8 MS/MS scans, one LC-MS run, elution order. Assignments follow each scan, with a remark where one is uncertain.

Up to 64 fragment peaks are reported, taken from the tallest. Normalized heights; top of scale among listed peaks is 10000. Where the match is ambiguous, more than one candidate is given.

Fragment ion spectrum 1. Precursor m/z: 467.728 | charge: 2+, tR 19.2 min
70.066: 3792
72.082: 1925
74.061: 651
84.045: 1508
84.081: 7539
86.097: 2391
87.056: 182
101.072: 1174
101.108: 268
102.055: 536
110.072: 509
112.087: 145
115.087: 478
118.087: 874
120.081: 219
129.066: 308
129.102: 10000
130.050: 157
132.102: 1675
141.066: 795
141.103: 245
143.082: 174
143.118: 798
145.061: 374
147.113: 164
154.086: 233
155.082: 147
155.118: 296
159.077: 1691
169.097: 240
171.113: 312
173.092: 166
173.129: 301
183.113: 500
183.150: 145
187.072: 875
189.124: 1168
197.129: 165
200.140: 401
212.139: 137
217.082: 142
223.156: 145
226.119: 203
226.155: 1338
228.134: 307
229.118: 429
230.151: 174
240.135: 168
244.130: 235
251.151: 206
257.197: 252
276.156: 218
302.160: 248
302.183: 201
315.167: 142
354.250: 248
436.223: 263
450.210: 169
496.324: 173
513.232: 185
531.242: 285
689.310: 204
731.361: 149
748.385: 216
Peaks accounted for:
132.102: y1+ +L
189.124: y2+ +G
276.156: y3+ +S
748.385: y7+
187.072: b2+ +GE
315.167: b3+ +K
531.242: b5+ +SE
171.113: y2-H2O+
731.361: y7-NH3+
513.232: b5-H2O+
159.077: a2+
84.045: immonium E-H2O
84.081: immonium K-NH3
86.097: immonium L/I
101.072: immonium Q
101.108: immonium K
102.055: immonium E
Hits:
  GEKSEQSGL (confidence 95%)
Mods: none
Chemical formula: C37H63N11O17
Bonds covered: 6 of 8
Residues whose order the peaks leave open: G1-E2, S4-E5

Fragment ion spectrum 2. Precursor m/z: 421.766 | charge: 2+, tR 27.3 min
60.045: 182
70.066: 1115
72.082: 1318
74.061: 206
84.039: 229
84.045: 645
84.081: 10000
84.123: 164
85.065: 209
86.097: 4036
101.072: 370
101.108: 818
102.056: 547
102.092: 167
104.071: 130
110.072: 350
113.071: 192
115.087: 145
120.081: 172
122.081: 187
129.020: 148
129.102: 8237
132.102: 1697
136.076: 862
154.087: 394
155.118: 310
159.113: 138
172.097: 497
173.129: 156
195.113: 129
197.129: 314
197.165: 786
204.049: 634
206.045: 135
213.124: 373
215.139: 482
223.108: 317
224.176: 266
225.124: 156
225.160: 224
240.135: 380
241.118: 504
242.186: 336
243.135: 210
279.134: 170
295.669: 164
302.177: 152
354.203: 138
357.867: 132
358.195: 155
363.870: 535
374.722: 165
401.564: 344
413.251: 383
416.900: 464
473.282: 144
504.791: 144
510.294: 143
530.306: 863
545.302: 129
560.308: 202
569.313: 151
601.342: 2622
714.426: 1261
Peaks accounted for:
132.102: y1+ +I
473.282: y4+ +RGQ
601.342: y5+ +Q
714.426: y6+ +I
242.186: b2+ +KI
243.135: y2-NH3+
224.176: b2-H2O+
225.160: b2-NH3+
101.108: a1+
413.251: p-NH3++
84.045: immonium Q-NH3
84.081: immonium K-NH3
86.097: immonium L/I
101.072: immonium Q
Hits:
  KIQRGQI (confidence 55%)
  KLAGGLRGA (confidence 25%)

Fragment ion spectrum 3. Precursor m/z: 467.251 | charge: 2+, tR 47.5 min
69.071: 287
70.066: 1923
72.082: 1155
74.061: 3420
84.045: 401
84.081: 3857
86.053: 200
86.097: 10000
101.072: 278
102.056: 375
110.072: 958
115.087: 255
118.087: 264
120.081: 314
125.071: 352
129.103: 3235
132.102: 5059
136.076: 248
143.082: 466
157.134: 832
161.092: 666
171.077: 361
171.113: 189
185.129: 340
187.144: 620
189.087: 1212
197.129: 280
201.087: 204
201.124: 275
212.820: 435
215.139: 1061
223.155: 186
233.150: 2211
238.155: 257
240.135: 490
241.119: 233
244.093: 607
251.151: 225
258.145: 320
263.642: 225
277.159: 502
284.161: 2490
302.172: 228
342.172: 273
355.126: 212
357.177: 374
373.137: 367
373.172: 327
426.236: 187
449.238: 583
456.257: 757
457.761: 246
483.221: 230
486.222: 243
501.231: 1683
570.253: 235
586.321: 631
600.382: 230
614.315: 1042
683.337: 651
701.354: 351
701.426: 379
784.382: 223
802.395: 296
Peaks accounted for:
132.102: y1+ +I
233.150: y2+ +T
258.145: b2+ +KE
373.172: b3+ +D
501.231: b5+ +GA
614.315: b6+ +I
701.354: b7+ +S
802.395: b8+ +T
215.139: y2-H2O+
302.172: y3-H2O+
240.135: b2-H2O+
241.119: b2-NH3+
483.221: b5-H2O+
683.337: b7-H2O+
342.172: b7-H2O++
784.382: b8-H2O+
586.321: a6+
157.134: int. AI-CO
161.092: int. ST-CO
171.077: int. ST-H2O
185.129: int. AI
189.087: int. ST
201.124: int. IS
244.093: int. DGA
357.177: int. DGAI
373.137: int. EDGA
74.061: immonium T
84.045: immonium E-H2O
84.081: immonium K-NH3
86.097: immonium L/I
102.056: immonium E
Hits:
  KEDGAISTI (confidence 95%)
Mods: none
Chemical formula: C39H68N10O16
Bonds covered: 6 of 8
Residues whose order the peaks leave open: K1-E2, G4-A5

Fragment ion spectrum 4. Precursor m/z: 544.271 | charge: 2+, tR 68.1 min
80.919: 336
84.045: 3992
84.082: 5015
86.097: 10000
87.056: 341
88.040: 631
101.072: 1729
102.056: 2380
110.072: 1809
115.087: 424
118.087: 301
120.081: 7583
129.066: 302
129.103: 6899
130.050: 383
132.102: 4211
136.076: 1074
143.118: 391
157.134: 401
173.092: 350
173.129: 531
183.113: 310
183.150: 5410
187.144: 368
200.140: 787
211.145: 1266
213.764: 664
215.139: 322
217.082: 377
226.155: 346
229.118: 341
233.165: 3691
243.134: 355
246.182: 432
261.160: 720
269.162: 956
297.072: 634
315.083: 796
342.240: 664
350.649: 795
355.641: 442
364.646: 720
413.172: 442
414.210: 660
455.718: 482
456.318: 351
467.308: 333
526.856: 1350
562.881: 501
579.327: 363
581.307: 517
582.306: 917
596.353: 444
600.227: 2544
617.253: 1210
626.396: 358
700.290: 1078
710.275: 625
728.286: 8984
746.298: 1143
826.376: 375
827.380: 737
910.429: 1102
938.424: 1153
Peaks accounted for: none made
Hits: unidentified

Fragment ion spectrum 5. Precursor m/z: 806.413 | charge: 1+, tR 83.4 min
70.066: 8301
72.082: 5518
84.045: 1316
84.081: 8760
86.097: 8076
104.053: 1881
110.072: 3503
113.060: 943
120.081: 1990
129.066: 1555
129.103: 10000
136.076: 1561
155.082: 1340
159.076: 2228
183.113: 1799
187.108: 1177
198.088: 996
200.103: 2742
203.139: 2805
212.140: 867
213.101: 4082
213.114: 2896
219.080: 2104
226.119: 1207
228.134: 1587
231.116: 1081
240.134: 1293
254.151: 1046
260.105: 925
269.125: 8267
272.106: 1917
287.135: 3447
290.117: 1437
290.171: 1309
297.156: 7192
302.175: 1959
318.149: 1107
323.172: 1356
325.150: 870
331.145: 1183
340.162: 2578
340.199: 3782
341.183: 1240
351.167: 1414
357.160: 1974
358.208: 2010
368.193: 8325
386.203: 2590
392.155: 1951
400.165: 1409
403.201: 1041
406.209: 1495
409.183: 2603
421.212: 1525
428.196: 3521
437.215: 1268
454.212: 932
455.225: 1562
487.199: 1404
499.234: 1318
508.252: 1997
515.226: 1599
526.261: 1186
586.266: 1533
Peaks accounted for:
203.139: y2+ +AL
290.171: y3+ +S
421.212: y4+ +M
129.066: b2+ +GA
200.103: b3+ +A
287.135: b4+ +S
386.203: b5+ +V
403.201: y4-H2O+
269.125: b4-H2O+
368.193: b5-H2O+
499.234: b6-H2O+
586.266: b7-H2O+
358.208: a5+
272.106: int. MSA-H2O
290.117: int. MSA
318.149: int. SVM
72.082: immonium V
86.097: immonium L/I
104.053: immonium M
Hits:
  GAASVMSAL (confidence 95%)
Mods: none
Chemical formula: C33H59N9O12S
Bonds covered: 6 of 8
Residues whose order the peaks leave open: G1-A2, A8-L9

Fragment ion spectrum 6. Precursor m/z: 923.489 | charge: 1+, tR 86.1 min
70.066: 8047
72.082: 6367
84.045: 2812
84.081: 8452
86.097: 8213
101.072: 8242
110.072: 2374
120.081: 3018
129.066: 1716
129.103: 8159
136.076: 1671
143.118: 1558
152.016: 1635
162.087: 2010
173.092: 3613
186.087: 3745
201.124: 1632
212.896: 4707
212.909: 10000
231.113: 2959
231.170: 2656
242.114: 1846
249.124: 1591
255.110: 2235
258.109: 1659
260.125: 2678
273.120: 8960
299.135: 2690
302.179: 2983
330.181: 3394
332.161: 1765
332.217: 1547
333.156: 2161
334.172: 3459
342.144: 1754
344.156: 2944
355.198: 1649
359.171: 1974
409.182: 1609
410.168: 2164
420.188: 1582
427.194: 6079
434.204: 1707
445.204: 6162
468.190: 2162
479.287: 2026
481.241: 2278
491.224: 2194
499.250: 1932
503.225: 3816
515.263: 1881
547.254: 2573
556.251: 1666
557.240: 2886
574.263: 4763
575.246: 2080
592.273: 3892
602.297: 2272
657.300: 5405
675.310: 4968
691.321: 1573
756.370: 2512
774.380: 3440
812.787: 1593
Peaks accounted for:
231.170: y2+ +VL
332.217: y3+ +T
479.287: y4+ +F
173.092: b2+ +TA
260.125: b3+ +S
445.204: b5+ +GQ
592.273: b6+ +F
299.135: b4-H2O+
427.194: b5-H2O+
574.263: b6-H2O+
575.246: b6-NH3+
675.310: b7-H2O+
774.380: b8-H2O+
255.110: int. SGQ-H2O
273.120: int. SGQ
333.156: int. GQF
344.156: int. ASGQ
420.188: int. SGQF
434.204: int. GQFT
72.082: immonium V
84.045: immonium Q-NH3
86.097: immonium L/I
101.072: immonium Q
120.081: immonium F
Hits:
  TASGQFTVL (confidence 95%)
Mods: none
Chemical formula: C41H66N10O14
Bonds covered: 5 of 8
Residues whose order the peaks leave open: T1-A2, G4-Q5, V8-L9

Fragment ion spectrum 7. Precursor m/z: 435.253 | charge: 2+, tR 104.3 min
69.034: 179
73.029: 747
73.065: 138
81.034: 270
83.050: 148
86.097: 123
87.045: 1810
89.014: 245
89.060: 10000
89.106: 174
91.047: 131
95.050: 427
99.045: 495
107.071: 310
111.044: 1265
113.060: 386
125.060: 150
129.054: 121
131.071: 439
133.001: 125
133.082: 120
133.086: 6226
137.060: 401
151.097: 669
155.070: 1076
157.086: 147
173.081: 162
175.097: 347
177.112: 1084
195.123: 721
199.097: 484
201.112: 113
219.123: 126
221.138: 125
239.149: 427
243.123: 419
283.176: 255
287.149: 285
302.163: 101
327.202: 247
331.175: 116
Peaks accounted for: none made
Hits: no confident match

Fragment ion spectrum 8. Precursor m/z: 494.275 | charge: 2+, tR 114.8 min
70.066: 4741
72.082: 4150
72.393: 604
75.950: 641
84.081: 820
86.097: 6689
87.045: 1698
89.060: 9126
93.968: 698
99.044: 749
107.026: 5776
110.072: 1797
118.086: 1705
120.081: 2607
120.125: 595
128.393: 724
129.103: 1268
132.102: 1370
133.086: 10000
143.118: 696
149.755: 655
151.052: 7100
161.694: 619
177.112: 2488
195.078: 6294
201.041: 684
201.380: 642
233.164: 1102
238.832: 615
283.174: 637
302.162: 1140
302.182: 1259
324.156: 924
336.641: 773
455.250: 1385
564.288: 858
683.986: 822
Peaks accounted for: none made
Hits: none found

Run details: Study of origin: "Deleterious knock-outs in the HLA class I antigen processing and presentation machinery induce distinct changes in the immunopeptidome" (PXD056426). Sample species: Homo sapiens. The study examines how knocking out single genes of the HLA class I antigen processing and presentation machinery (B2M, TAP1, TAP2, TAPBP, IRF2, PDIA3, ERAP1, GANAB, SPPL3, CANX, CALR) in isogenic HAP1 cells changes the presented immunopeptidome compared with wild type cells. Three biological replicates per clone were immunoprecipitated for HLA-I peptides and measured by DDA and DIA, alongside shotgun proteomics. Sample conditions: strain: HAP1; material: cultured cells; extract: HLA class I immunopeptides (W6/32 immunoprecipitation). The peptides under study were measured in the absence of a protease digestion step. The instrument in this experiment was Q Exactive HF; ions were fragmented by HCD.